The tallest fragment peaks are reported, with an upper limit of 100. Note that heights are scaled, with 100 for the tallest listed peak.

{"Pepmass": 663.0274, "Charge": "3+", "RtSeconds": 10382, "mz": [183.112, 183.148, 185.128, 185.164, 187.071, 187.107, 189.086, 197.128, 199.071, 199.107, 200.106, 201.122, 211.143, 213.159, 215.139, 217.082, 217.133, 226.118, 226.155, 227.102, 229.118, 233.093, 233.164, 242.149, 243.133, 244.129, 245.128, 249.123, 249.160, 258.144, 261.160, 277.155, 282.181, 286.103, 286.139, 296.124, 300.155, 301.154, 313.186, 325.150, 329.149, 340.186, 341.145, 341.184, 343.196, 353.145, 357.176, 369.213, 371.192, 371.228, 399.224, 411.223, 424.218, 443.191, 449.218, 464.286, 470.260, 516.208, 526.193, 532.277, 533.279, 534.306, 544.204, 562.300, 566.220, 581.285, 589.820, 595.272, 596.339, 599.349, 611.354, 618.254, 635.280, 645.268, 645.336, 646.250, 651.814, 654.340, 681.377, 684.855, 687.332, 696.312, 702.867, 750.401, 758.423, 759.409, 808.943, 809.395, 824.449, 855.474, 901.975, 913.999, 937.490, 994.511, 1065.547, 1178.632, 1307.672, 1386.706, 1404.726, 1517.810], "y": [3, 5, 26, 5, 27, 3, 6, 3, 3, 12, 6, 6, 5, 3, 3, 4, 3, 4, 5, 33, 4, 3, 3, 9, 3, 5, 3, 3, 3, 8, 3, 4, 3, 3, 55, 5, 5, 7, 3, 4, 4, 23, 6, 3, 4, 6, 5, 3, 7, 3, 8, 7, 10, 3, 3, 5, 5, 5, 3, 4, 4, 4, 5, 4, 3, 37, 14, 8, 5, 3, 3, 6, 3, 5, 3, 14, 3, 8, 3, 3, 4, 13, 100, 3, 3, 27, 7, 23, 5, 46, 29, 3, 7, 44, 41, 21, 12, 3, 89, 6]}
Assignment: AIGEVLPELAGKLDGFAMR
P(correct): 99%
Molecular formula: C89H147N23O26S; Calculated mass: 1986.0608 Da; Error: -0.2 ppm; Share of listed intensity explained: 72%; Backbone bonds with an ion: 13 of 18; Organism: Chlorobaculum tepidum; Measured neutral mass: 1986.060 Da; Order not shown by the fragments: A1-I2, G15-R19
Peak assignments:
183.15	internal LP-28
185.13	b(2)
185.16	internal VL-28
187.07	internal GE
199.11	internal PE-28
201.12	internal EV-28
211.14	internal LP
213.16	internal VL
215.14	internal EL-28
227.10	internal PE
229.12	internal EV
242.15	b(3)
243.13	internal EL
286.14	internal GEV
300.16	internal IGE
340.19	internal LPE
343.20	a(4)
371.19	b(4)
399.22	internal IGEV
411.22	internal PELA
470.26	b(5)
533.28	y(10)(2+)
581.29	y(5)
589.82	y(11)(2+)
596.34	internal PELAGK
645.34	y(12)-18(2+)
654.34	y(12)(2+)
696.31	y(6)
702.87	y(13)(2+)
750.40	y(14)-18(2+)
759.41	y(14)(2+)
808.94	y(15)(2+)
809.40	y(7)
901.98	y(17)(2+)
937.49	y(8)
994.51	y(9)
1065.55	y(10)
1178.63	y(11)
1307.67	y(12)
1386.71	y(13)-18
1404.73	y(13)
1517.81	y(14)
Likely also present: ESGPVPFFGLFK (2+, m/z 662.85): b(2) 217.08, y(4) 464.29, y(5) 611.35, y(6) 758.42, y(7) 855.47

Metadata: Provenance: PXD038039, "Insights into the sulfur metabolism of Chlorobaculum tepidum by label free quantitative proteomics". The sample was taken from Chlorobaculum tepidum TLS. Lysis in S-TRAP buffer, TCEP/IAA, S-TRAP digestion, C18 desalting; nanoLC (C18, 45 min gradient for globules, 180 min for cells) on Orbitrap Fusion Lumos, DDA, HCD. Peptides were generated by digestion with trypsin. How were the ions fragmented? By HCD.